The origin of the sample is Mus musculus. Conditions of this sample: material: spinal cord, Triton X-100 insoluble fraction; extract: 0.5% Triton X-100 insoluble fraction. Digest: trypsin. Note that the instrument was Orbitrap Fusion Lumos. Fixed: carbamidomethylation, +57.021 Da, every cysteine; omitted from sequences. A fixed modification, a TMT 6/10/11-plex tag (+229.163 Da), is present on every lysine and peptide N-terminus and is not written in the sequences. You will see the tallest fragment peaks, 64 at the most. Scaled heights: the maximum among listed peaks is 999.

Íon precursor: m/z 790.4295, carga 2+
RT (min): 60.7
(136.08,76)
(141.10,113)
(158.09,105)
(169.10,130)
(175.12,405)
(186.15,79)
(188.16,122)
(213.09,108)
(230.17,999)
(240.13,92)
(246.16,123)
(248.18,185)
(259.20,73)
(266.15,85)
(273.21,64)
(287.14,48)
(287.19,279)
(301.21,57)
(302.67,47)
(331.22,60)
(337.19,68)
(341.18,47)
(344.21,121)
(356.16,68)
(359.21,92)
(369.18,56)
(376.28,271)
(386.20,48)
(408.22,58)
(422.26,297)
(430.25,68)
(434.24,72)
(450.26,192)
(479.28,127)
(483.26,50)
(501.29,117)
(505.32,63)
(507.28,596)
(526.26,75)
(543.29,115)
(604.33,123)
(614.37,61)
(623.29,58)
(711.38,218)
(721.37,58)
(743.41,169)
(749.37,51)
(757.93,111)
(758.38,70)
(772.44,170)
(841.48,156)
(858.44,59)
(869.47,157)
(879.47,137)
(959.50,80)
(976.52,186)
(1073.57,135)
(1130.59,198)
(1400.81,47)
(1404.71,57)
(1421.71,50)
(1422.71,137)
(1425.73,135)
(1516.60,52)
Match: GYGPPPAPAPAAER (99%)
Chemical formula: C69[13C]4H111N18[15N]O20
Calculated monoisotopic mass: 1578.8357 Da
Precursor mass error: +5.5 ppm
Explained intensity: 64%
Protein: Microtubule cross-linking factor 2 (Mtcl2, E1U8D0)
Neutral mass: 1578.844 Da
Order taken from the database: P6-A7, P8-A9, P10-E13
Fragment ions:
175.12 → y1 +R
543.29 → y5
711.38 → y7 +PA
879.47 → y9 +PA
976.52 → y10 +P
1073.57 → y11 +P
1130.59 → y12 +G
287.19 → b1 +G
450.26 → b2 +Y
507.28 → b3 +G
604.33 → b4 +P
869.47 → b7 +PPA
158.09 → y1-NH3
287.14 → y2-NH3
526.26 → y5-NH3
959.50 → y10-NH3
259.20 → a1
422.26 → a2
479.28 → a3
841.48 → a7
141.10 → internal-PA-CO
169.10 → internal-PA
240.13 → internal-APA
266.15 → internal-PPA
337.19 → internal-PAPA
369.18 → internal-PAAE
408.22 → internal-PAPAA
434.24 → internal-PPAPA
136.08 → immonium Y
230.17 → tag ion